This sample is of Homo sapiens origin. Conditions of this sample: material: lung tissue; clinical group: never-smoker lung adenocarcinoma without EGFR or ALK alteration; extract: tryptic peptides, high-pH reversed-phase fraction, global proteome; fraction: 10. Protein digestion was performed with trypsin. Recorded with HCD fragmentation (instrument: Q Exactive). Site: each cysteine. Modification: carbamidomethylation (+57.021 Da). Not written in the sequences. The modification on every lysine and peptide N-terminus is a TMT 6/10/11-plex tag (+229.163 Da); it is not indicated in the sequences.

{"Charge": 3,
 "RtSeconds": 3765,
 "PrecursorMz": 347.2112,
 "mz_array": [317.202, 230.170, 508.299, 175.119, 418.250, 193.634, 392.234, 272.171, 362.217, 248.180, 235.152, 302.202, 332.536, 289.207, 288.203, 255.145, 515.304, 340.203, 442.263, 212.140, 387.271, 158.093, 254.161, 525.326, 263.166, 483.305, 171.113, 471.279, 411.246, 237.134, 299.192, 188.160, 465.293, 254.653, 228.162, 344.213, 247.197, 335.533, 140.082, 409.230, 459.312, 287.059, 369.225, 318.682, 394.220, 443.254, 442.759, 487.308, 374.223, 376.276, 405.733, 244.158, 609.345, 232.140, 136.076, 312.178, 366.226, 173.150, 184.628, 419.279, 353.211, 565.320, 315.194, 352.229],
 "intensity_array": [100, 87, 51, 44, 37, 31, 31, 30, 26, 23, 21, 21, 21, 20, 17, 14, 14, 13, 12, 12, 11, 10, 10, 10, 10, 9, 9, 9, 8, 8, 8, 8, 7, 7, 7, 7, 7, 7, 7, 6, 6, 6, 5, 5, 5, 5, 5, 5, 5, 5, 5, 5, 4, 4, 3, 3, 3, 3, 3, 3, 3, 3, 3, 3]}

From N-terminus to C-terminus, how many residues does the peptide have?
It contains 7 residues.

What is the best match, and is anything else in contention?
SPTPRPR [strong]

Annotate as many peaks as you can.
{"175.119": "y1", "272.171": "y2", "525.326": "y4", "263.166": "y4²⁺", "362.217": "y6²⁺", "317.202": "b1", "515.304": "b3", "158.093": "y1-NH3", "254.161": "y2-H2O", "255.145": "y2-NH3", "411.246": "y3-NH3", "508.299": "y4-NH3", "254.653": "y4-NH3²⁺", "609.345": "y5-NH3", "353.211": "y6-H2O²⁺", "289.207": "a1", "487.308": "a3", "230.170": "tag ion"}

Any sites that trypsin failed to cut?
None were missed.

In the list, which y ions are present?
y1, y2, y4 and y6.